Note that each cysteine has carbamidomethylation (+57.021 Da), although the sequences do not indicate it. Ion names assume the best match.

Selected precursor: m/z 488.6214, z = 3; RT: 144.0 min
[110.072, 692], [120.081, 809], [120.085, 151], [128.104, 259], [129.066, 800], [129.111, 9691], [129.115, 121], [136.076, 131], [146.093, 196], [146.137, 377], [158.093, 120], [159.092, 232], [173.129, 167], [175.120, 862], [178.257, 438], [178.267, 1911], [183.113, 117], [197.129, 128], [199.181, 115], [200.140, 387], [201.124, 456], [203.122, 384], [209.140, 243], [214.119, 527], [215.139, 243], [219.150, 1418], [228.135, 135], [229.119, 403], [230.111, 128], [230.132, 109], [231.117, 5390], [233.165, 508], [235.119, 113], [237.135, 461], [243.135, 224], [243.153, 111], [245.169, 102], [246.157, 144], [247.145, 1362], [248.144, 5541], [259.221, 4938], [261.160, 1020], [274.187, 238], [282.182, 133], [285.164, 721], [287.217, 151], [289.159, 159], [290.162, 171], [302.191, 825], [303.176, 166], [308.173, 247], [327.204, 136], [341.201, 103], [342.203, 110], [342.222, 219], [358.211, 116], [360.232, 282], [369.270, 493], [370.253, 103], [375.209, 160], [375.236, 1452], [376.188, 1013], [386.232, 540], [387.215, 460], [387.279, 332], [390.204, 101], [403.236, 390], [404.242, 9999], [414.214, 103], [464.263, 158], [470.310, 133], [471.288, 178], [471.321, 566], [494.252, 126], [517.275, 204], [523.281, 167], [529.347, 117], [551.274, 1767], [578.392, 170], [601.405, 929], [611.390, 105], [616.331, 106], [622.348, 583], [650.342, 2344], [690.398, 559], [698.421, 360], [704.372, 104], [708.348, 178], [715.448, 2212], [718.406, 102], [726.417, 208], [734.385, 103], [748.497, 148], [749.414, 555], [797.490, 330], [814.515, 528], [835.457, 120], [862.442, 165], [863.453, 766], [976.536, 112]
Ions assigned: y1 +R = 175.120, y2 +V = 274.187, y3 +T = 375.236, y5 +LL = 601.405, y6 +N = 715.448, y7 +V = 814.515, y10 3+ +WGV = 386.232, b2 +HV = 237.135, b3 +A = 308.173, b4 +W = 494.252, b5 +G = 551.274, b6 +V = 650.342, b7 +V = 749.414, b7 2+ = 375.209, b8 +N = 863.453, b9 +L = 976.536, y1-NH3 = 158.093, y3-NH3 = 358.211, y4-H2O = 470.310, y6-NH3 = 698.421, y7-NH3 = 797.490, b3-H2O = 290.162, a2 = 209.140, a5 = 523.281, a6 = 622.348, a8 = 835.457, int(VNL) = 327.204, int(VAWG) = 414.214, imm H = 110.072, imm R = 129.115, imm W = 159.092
Best candidate: HVAWGVVNLLTVR 0.99
PTMs: none; Elemental formula: C68H110N20O16; Precursor error: +1.0 ppm; Explained intensity: 23%; Backbone bonds with an ion: 11 of 12; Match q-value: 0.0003; Measured neutral mass: 1462.842 Da; Order not shown by the fragments: H1-V2

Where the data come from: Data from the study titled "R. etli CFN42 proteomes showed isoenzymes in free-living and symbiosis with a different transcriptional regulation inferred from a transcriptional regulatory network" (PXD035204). Sample species: Rhizobium etli CFN 42. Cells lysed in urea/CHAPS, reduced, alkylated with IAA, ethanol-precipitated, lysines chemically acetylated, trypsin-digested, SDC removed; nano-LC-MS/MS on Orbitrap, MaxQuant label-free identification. Conditions of this sample: strain: CFN42; material: free-living cells; setting: free-living culture; time: 6 h growth; medium: minimal medium with ammonium chloride and succinate. The peptides come from proteins digested with trypsin. Spectra from LTQ, fragmentation method HCD.